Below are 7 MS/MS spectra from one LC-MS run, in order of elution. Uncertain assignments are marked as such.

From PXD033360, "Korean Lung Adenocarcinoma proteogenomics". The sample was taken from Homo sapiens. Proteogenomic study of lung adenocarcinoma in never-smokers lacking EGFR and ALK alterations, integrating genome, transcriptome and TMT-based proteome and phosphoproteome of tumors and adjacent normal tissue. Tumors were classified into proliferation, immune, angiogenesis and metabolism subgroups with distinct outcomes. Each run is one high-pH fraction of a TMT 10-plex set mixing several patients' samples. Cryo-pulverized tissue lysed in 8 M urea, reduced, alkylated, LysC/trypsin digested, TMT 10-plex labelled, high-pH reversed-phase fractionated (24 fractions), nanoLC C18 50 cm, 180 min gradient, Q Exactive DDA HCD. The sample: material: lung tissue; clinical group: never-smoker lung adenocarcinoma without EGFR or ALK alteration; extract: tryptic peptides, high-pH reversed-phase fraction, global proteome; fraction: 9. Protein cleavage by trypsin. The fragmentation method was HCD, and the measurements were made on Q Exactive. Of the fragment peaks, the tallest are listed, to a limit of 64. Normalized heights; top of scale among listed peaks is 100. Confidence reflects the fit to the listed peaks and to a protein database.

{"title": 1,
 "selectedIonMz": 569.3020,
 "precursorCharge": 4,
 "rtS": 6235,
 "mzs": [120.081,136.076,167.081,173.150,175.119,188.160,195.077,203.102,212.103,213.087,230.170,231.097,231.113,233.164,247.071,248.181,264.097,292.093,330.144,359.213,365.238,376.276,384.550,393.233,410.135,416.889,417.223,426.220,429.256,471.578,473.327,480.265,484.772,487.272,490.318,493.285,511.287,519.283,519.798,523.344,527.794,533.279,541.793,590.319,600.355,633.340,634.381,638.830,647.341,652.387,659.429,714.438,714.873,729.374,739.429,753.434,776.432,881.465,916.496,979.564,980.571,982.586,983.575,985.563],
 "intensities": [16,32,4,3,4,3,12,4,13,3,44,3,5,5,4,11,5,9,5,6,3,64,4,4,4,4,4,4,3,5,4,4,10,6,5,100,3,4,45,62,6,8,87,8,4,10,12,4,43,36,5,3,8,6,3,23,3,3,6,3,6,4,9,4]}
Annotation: [(376.276, "y1+ +K[+229.1629]"), (523.344, "y2+ +F"), (652.387, "y3+ +E"), (753.434, "y4+ +T"), (916.496, "y5+ +Y"), (359.213, "b1+ +[+229.1629]-E"), (487.272, "b2+ +Q"), (600.355, "b3+ +I"), (634.381, "y3-H2O+"), (739.429, "b4-NH3+"), (120.081, "imm. F"), (136.076, "imm. Y"), (230.170, "whole tag")]
Interpretation: [+229.1629]-EQIREM[+15.9949]NPNYTEFK[+229.1629] via the M+1 peak [0.80] or [+229.1629]-EQIREMNP[+15.9949]NYTEFK[+229.1629] via the M+1 peak [0.05]

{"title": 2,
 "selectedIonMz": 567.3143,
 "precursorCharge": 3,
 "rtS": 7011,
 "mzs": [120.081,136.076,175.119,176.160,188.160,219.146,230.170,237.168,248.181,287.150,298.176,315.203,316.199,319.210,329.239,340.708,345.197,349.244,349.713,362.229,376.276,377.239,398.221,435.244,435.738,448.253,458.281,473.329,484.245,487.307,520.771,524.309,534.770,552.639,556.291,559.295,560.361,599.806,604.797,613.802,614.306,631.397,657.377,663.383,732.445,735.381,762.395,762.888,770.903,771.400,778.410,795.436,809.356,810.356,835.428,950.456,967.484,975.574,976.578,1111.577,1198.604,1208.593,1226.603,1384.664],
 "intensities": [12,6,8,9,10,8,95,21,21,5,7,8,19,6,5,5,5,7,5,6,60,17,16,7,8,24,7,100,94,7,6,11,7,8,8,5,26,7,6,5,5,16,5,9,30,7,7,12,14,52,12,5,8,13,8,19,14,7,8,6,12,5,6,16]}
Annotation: [(376.276, "y1+ +K[+229.1629]"), (473.329, "y2+ +P"), (237.168, "y2++"), (560.361, "y3+ +S"), (631.397, "y4+ +A"), (316.199, "y4++"), (732.445, "y5+ +T"), (377.239, "b1+ +[+229.1629]-F"), (524.309, "b2+ +F"), (340.708, "b3++ +R"), (795.436, "b4+ +N[+0.9840]"), (398.221, "b4++"), (967.484, "b6+ +GD"), (484.245, "b6++"), (534.770, "b7++ +T"), (1226.603, "b9+ +AS"), (613.802, "b9++"), (663.383, "b3-NH3+"), (778.410, "b4-NH3+"), (835.428, "b5-NH3+"), (950.456, "b6-NH3+"), (1208.593, "b9-H2O+"), (604.797, "b9-H2O++"), (349.244, "a1+"), (1198.604, "a9+"), (120.081, "imm. F"), (230.170, "whole tag"), (614.306, "b9++ isotope")]
Interpretation: [+229.1629]-FFRN[+0.9840]GDTASPK[+229.1629] via the M+1 peak [0.90]
Bond coverage: 9 of 10
Protein: Protein disulfide-isomerase (P4HB, P07237)
Order not shown by the fragments: G5-D6

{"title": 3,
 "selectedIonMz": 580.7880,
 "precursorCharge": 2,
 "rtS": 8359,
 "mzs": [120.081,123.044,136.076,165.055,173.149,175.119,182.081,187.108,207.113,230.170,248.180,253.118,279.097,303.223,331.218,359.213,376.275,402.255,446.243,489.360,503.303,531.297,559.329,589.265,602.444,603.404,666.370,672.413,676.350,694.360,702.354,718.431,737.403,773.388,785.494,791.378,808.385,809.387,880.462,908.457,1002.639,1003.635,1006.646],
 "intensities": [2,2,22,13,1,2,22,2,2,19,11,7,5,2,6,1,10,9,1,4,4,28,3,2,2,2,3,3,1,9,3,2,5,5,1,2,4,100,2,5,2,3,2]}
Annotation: [(182.081, "y1+ +Y"), (253.118, "y2+ +A"), (331.218, "b1+ +[+229.1629]-T"), (402.255, "b2+ +A"), (531.297, "b3+ +E"), (694.360, "b4+ +Y"), (809.387, "b5+ +D"), (908.457, "b6+ +V"), (676.350, "b4-H2O+"), (791.378, "b5-H2O+"), (303.223, "a1+"), (503.303, "a3+"), (666.370, "a4+"), (880.462, "a6+"), (279.097, "internal YD"), (136.076, "imm. Y"), (230.170, "whole tag")]
Interpretation: [+229.1629]-TAEYDVAY [0.99]
Precursor error: +1.2 ppm
Bond coverage: 7 of 7
Protein: Collagen alpha-1(VI) chain (COL6A1, P12109)
Order not shown by the fragments: none

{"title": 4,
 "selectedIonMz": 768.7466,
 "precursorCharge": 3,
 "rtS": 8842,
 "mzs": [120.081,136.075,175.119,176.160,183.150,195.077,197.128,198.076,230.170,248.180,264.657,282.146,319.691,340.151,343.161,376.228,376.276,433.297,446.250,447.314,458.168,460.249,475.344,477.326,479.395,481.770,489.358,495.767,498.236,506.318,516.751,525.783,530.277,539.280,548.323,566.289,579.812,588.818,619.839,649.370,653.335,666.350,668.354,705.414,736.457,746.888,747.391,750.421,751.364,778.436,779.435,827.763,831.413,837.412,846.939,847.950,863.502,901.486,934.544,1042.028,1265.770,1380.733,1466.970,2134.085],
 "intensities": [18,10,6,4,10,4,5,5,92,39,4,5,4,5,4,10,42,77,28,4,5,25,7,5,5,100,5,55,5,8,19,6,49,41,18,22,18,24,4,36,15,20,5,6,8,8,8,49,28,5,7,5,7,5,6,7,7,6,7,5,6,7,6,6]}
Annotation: [(376.276, "y1+ +K[+229.1629]"), (433.297, "y2+ +G"), (548.323, "y3+ +D"), (649.370, "y4+ +T"), (750.421, "y5+ +T"), (863.502, "y6+ +L"), (934.544, "y7+ +A"), (506.318, "b2+ +[+229.1629]-YL"), (666.350, "b3+ +C[+57.0215]"), (779.435, "b4+ +L"), (136.075, "imm. Y"), (230.170, "whole tag")]
Interpretation: [+229.1629]-YLC[+57.0215]LM[+15.9949]GASVEALTTDGK[+229.1629] via the M+1 peak [0.90]
Bond coverage: 10 of 16
Protein: Death-associated protein kinase 1 (DAPK1, P53355)
Order not shown by the fragments: Y1-L2, M5-E10

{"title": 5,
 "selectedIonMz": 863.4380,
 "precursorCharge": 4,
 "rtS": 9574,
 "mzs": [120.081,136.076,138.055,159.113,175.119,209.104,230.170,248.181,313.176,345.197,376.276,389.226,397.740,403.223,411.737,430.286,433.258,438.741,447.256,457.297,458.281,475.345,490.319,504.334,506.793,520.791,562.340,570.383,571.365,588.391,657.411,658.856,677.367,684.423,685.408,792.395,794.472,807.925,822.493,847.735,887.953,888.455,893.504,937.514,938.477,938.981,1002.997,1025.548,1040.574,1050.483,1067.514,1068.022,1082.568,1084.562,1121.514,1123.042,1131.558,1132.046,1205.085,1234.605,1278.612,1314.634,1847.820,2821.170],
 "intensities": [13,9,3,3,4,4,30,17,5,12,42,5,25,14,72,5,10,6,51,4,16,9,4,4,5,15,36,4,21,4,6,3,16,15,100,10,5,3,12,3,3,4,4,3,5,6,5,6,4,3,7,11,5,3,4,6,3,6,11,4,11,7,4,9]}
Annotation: [(376.276, "y1+ +K[+229.1629]"), (562.340, "y3+ +GE"), (677.367, "y4+ +D"), (792.395, "y5+ +D"), (1050.483, "y7+ +EE"), (1121.514, "y8+ +A"), (1234.605, "y9+ +L"), (887.953, "y14++"), (938.477, "y15++ +T"), (1002.997, "y16++ +E"), (1067.514, "y17++ +E"), (1131.558, "y18++ +Q"), (1205.085, "y19++ +F"), (1278.612, "y20++ +F"), (345.197, "b1+ +[+229.1629]-D"), (458.281, "b2+ +L"), (571.365, "b3+ +L"), (685.408, "b4+ +N"), (411.737, "b5++ +H"), (893.504, "b6+ +A"), (447.256, "b6++"), (1040.574, "b7+ +F"), (520.791, "b7++"), (1123.042, "y18-NH3++"), (403.223, "b5-NH3++"), (438.741, "b6-NH3++"), (430.286, "a2+"), (657.411, "a4+"), (209.104, "internal HA"), (120.081, "imm. F"), (230.170, "whole tag"), (888.455, "y14++ isotope"), (938.981, "y15++ isotope"), (1068.022, "y17++ isotope")]
Interpretation: [+229.1629]-DLLNHAFFQEETGVRVELAEEDDGEK[+229.1629] via the M+2 peak [0.98]
Bond coverage: 19 of 25
Protein: Serine/threonine-protein kinase WNK1 (WNK1, Q9H4A3)
Order not shown by the fragments: G13-E17, G24-E25

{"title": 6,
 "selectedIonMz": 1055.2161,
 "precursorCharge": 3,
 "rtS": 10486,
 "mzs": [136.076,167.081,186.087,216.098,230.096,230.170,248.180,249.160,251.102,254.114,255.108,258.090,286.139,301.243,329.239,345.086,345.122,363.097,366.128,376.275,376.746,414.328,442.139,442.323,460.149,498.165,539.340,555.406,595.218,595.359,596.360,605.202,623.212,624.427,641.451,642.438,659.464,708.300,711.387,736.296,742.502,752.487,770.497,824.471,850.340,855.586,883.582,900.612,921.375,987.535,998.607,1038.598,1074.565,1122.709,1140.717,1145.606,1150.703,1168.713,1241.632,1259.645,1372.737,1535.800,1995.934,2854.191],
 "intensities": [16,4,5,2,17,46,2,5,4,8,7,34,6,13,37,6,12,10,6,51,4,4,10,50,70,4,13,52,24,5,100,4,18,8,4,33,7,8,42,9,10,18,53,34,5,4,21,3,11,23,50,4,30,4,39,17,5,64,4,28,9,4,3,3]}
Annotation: [(376.275, "y1+ +K[+229.1629]"), (539.340, "y2+ +Y"), (596.360, "y3+ +G"), (711.387, "y4+ +D"), (824.471, "y5+ +I"), (987.535, "y6+ +Y"), (1074.565, "y7+ +S"), (1145.606, "y8+ +A"), (1259.645, "y9+ +N"), (1372.737, "y10+ +I"), (1535.800, "y11+ +Y"), (329.239, "b1+ +[+229.1629]-V"), (442.323, "b2+ +I"), (555.406, "b3+ +L"), (642.438, "b4+ +S"), (770.497, "b5+ +Q"), (883.582, "b6+ +L"), (998.607, "b7+ +D"), (1168.713, "b9+ +GI"), (1241.632, "y9-H2O+"), (624.427, "b4-H2O+"), (752.487, "b5-H2O+"), (1038.598, "b8-NH3+"), (1150.703, "b9-H2O+"), (301.243, "a1+"), (414.328, "a2+"), (742.502, "a5+"), (855.586, "a6+"), (1140.717, "a9+"), (186.087, "internal NA"), (216.098, "internal SQ"), (230.096, "internal PC[+57.0215]-CO"), (251.102, "internal SY"), (258.090, "internal PC[+57.0215]"), (286.139, "internal LDG"), (345.086, "internal C[+57.0215]SD-H2O"), (345.122, "internal PC[+57.0215]S"), (363.097, "internal C[+57.0215]SD"), (366.128, "internal SDY"), (460.149, "internal PC[+57.0215]SD"), (623.212, "internal PC[+57.0215]SDY"), (736.296, "internal PC[+57.0215]SDYI"), (136.076, "imm. Y"), (230.170, "whole tag")]
Interpretation: [+229.1629]-VILSQLDGIPC[+57.0215]SDYINASYIDGYK[+229.1629] via the M+1 peak [0.99]
Bond coverage: 19 of 23
Protein: Receptor-type tyrosine-protein phosphatase epsilon (PTPRE, P23469)
Order not shown by the fragments: G8-I9, P10-D13

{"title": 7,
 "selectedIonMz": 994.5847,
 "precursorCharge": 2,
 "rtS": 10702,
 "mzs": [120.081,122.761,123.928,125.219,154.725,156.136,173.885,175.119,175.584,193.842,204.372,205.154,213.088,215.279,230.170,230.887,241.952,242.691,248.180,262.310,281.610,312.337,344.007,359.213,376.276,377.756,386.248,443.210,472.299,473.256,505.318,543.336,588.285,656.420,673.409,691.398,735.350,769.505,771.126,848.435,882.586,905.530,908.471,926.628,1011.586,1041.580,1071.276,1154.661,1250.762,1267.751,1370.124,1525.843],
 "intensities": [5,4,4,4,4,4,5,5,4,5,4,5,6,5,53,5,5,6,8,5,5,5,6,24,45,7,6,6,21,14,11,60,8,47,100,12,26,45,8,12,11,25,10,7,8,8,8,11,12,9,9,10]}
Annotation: [(376.276, "y1+ +K[+229.1629]"), (505.318, "y2+ +E"), (673.409, "y4+ +PA"), (359.213, "b1+ +[+229.1629]-E"), (472.299, "b2+ +L"), (543.336, "b3+ +A"), (656.420, "b4+ +I"), (769.505, "b5+ +L"), (882.586, "b6+ +L"), (1041.580, "y8-CH4SO+"), (1154.661, "y9-CH4SO+"), (1267.751, "y10-CH4SO+"), (1250.762, "b10-CH4SO+"), (213.088, "internal DP"), (230.170, "whole tag")]
Interpretation: [+229.1629]-ELAILLGM[+15.9949]LDPAEK[+229.1629] via the M+1 peak [0.99]
Bond coverage: 9 of 13
Protein: Peroxiredoxin-6 (PRDX6, P30041)
Order not shown by the fragments: G7-D10, P11-A12